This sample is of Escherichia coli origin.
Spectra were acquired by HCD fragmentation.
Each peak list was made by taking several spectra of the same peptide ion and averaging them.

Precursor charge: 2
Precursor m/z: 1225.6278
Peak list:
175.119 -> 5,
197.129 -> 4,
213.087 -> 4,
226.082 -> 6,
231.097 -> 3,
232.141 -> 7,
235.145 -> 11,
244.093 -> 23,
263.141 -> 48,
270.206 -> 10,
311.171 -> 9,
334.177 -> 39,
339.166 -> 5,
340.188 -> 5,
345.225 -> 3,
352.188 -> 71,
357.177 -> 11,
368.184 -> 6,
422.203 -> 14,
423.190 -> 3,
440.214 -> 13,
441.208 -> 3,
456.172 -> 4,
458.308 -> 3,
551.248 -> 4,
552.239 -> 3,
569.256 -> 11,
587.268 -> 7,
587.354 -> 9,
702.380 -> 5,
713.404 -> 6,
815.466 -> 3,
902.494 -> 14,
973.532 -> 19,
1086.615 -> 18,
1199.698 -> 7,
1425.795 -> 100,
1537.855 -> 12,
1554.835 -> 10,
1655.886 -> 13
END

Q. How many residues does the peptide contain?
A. The peptide has 21 residues.

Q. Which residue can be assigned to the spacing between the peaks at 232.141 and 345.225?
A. The separation is 113.084, consistent with leucine or isoleucine (L/I) at residue mass 113.084.

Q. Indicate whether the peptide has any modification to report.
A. Yes (oxidation on M1).

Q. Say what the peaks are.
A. 175.119 -> y1; 232.141 -> y2; 345.225 -> y3; 458.308 -> y4; 587.354 -> y5; 702.380 -> y6; 815.466 -> y7; 902.494 -> y8; 973.532 -> y9; 1086.615 -> y10; 1199.698 -> y11; 1425.795 -> y13; 713.404 -> y13++; 1554.835 -> y14; 1655.886 -> y15; 213.087 -> TE-H2O internal; 226.082 -> EN-H2O internal; 231.097 -> TE internal; 244.093 -> EN internal; 339.166 -> ENI-H2O internal; 340.188 -> PEI internal; 357.177 -> ENI internal

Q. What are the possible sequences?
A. M[Oxidation]YKENITEPEILASLDELIGR
Confidence: high, 99%

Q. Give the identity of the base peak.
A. The peak at m/z 1425.795 is assigned to y13, which represents the last 13 residues (PEILASLDELIGR), charge 1+.

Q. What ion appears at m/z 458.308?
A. Identity of m/z 458.308: y4 - the last 4 residues (LIGR), charge 1+.

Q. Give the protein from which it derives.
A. Sulfite reductase [NADPH] hemoprotein beta-component (cysI, P17846), residues 517 to 537.

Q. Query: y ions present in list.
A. y1, y2, y3, y4, y5, y6, y7, y8, y9, y10, y11, y13, y14 and y15.